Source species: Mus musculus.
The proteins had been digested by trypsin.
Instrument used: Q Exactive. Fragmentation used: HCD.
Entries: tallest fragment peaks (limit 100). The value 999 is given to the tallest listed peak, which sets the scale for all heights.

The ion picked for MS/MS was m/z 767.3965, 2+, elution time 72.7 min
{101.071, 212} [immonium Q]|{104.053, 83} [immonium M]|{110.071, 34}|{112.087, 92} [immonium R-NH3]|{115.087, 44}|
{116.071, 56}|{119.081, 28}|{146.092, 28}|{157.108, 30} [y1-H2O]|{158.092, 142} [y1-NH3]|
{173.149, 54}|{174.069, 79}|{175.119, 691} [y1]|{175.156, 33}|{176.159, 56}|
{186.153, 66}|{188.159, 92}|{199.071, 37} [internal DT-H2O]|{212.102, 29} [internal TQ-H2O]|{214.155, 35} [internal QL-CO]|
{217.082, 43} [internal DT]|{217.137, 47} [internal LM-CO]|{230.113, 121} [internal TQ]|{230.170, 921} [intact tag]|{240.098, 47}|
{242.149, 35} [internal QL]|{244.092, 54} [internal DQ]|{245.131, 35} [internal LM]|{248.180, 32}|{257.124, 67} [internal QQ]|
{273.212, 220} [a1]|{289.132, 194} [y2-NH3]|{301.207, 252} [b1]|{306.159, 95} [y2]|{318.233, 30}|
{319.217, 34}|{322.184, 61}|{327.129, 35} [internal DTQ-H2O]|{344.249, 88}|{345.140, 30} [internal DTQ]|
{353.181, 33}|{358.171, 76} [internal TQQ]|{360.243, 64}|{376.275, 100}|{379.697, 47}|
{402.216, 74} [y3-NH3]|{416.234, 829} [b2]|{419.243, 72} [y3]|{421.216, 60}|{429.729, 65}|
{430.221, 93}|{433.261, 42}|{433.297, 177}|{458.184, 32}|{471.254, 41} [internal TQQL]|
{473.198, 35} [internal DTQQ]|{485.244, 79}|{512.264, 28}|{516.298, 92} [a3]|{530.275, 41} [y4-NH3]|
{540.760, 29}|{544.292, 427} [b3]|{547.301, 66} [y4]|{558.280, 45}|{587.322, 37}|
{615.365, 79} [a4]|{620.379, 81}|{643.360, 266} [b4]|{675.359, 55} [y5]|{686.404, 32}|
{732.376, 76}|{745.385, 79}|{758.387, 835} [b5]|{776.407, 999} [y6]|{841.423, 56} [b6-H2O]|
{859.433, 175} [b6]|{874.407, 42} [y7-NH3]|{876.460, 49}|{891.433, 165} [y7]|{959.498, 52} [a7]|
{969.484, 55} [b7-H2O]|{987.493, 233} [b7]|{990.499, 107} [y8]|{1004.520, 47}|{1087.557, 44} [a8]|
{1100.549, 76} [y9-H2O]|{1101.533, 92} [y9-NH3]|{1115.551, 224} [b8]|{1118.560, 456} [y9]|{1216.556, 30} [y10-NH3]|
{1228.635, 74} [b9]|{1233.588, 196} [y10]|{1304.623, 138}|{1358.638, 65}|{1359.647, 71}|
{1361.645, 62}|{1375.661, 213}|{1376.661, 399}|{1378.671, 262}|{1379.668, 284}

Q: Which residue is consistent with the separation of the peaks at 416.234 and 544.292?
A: Peak-to-peak difference 128.058; matches glutamine (Q), residue mass 128.059.

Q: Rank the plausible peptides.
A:
1. [TMT6plex]-ADQVDTQQLMR, 99%

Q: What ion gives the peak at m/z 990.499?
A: Peak m/z 990.499 -> y8: the last 8 residues (VDTQQLMR), charge 1+.

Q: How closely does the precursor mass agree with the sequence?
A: -2.3 ppm, based on a calculated m/z of 767.3983.